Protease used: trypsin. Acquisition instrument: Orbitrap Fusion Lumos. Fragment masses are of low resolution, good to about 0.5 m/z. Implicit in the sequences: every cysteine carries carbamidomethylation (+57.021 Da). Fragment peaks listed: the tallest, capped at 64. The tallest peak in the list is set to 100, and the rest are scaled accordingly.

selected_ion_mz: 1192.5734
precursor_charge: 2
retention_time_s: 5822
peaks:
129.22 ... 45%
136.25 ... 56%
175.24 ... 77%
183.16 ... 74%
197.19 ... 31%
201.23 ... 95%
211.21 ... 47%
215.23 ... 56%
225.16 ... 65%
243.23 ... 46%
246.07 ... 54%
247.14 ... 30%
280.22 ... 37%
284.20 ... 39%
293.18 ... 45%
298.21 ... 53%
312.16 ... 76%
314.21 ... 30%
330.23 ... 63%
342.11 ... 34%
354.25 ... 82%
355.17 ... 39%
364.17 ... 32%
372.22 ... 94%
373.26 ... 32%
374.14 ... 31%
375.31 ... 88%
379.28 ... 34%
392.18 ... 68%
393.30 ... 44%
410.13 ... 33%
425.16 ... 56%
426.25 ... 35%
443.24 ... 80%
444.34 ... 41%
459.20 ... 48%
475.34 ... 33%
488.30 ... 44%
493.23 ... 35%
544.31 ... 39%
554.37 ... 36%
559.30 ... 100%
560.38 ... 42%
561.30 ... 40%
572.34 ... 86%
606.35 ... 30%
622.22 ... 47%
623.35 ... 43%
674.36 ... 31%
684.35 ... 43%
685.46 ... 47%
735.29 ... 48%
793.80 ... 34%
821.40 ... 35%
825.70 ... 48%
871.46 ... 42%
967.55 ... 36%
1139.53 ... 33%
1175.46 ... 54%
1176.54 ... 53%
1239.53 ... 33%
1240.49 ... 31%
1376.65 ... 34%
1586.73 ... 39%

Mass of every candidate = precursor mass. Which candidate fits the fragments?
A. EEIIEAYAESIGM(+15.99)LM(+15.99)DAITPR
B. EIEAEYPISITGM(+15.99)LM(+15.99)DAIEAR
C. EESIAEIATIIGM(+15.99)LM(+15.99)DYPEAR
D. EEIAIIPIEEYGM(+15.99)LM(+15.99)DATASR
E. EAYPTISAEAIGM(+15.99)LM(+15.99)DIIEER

Answer B: EIEAEYPISITGM(+15.99)LM(+15.99)DAIEAR. Match counts for b and y ions: 4 for A, 14 for B, 4 for C, 4 for D and 3 for E.

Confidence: high
Assigned peaks:
175.24 y1
246.07 y2
375.31 y3
488.30 y4
559.30 y5
674.36 y6
821.40 y7
1239.53 y11
825.70 y15^2
243.23 b2
372.22 b3
443.24 b4
572.34 b5
735.29 b6
225.16 b2-H2O
354.25 b3-H2O
425.16 b4-H2O
554.37 b5-H2O
215.23 a2
136.25 imm(Y)
373.26 b3 iso1
560.38 y5 iso1
1240.49 y11 iso1